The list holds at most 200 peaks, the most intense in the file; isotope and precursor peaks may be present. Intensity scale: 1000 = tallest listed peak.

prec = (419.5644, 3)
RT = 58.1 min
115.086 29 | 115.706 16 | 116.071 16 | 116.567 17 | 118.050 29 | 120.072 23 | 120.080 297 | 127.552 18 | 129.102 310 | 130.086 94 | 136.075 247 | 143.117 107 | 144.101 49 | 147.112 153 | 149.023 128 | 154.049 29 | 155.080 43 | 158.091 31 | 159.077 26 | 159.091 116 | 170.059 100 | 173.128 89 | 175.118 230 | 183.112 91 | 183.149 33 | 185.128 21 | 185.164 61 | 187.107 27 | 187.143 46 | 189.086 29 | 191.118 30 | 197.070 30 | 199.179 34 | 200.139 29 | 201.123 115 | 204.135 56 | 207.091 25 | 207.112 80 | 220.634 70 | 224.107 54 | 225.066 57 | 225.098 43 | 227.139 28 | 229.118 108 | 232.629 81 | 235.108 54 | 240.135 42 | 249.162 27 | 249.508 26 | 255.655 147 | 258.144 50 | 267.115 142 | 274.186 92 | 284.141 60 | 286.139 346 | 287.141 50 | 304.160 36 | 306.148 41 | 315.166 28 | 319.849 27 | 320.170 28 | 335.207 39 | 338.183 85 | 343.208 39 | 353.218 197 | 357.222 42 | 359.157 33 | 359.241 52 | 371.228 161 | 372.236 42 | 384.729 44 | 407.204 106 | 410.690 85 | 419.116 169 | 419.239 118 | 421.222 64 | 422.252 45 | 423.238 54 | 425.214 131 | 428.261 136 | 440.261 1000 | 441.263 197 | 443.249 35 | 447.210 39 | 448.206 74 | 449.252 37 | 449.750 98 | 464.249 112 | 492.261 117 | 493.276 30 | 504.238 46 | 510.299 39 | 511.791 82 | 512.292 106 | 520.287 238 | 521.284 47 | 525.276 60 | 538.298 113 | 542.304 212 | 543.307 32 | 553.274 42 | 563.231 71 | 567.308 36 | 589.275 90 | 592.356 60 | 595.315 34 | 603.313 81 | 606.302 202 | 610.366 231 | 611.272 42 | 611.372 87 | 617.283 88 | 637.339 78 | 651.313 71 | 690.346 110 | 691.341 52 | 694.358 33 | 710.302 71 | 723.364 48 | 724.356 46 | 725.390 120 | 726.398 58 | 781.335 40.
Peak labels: y1-NH3 (158.091), a2 (173.128), y1 (175.118), b2-H2O (183.112), b2 (201.123), y2 (274.186), b3-H2O (320.170), b3 (338.183), y3-CH4SO (357.222), b4-H2O (407.204), y3 (421.222), b4 (425.214), y4-CH4SO (428.261), y4 (492.261), b5-H2O (520.287), b5 (538.298), y5-CH4SO (542.304), y5-CH4SO isotope (543.307), y5-NH3 (589.275), y5 (606.302)
Rank 1: TVHSLINAM(+15.99)VR
Confidence: very strong, 99%
Mass error: +0.5 ppm
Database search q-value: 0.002

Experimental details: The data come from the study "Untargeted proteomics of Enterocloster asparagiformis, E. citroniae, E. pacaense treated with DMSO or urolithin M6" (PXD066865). Protease: trypsin. Run on Orbitrap Fusion.